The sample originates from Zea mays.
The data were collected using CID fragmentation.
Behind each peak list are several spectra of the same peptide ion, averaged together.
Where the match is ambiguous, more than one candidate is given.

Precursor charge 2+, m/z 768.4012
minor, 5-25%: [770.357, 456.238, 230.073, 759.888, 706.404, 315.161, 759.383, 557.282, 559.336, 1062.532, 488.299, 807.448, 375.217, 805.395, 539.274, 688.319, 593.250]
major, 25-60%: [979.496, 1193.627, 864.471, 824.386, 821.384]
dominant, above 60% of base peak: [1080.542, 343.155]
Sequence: NDLLTDGTFALVEK - 0.99
Modifications: none; Molecular formula: C68H110N16O24; Matched intensity: 82%
Matched peaks:
b2: 230.073
a3: 315.161
b3: 343.155
y3: 375.217
b4: 456.238
y4: 488.299
b5-18: 539.274
b5: 557.282
y5: 559.336
y6: 706.404
prec-18(2+): 759.383
prec-18(2+) isotope: 759.888
y7: 807.448
y8: 864.471
y9: 979.496
y10-18: 1062.532
y10: 1080.542
y11: 1193.627